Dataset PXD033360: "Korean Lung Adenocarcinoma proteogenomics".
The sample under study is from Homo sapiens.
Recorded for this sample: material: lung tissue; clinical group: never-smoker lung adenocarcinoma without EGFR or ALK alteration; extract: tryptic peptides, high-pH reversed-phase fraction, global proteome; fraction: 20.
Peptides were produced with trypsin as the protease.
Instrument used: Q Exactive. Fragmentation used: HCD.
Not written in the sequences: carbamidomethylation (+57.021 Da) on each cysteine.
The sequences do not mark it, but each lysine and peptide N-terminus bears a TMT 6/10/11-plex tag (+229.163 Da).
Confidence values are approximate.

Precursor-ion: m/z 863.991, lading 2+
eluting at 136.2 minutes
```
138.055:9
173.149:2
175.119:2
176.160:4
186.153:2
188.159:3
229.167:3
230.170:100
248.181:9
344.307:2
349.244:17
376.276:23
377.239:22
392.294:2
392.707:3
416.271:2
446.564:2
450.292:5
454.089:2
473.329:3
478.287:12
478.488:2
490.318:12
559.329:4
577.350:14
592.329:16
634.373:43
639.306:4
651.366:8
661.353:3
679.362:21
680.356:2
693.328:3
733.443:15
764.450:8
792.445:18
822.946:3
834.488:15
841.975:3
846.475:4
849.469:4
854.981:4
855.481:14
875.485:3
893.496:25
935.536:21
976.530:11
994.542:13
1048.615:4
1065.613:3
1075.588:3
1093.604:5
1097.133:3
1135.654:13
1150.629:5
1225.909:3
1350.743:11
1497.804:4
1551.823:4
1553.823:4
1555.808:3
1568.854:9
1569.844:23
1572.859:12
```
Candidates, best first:
#1 FTNSLTTVGSNK (very high, 99%)
Chemical formula: C70[13C]8H129N17[15N]2O24
Backbone bonds with an ion: 11 of 11
Residues the ladder does not order: none
Ions assigned: intact tag 230.17, a(1) 349.24, y(1) 376.28, b(1) 377.24, a(2) 450.29, b(2) 478.29, y(2) 490.32, y(9)-H2O++ 559.33, y(3) 577.35, b(3) 592.33, y(4) 634.37, a(4) 651.37, b(4)-H2O 661.35, b(4) 679.36, y(5) 733.44, a(5) 764.45, b(5) 792.45, y(6) 834.49, parent-H2O++ 854.98, parent-NH3++ 855.48, b(6)-H2O 875.49, b(6) 893.50, y(7) 935.54, b(7)-H2O 976.53, b(7) 994.54, y(8) 1048.62, a(8) 1065.61, b(8) 1093.60, y(9) 1135.65, b(9) 1150.63, y(11) 1350.74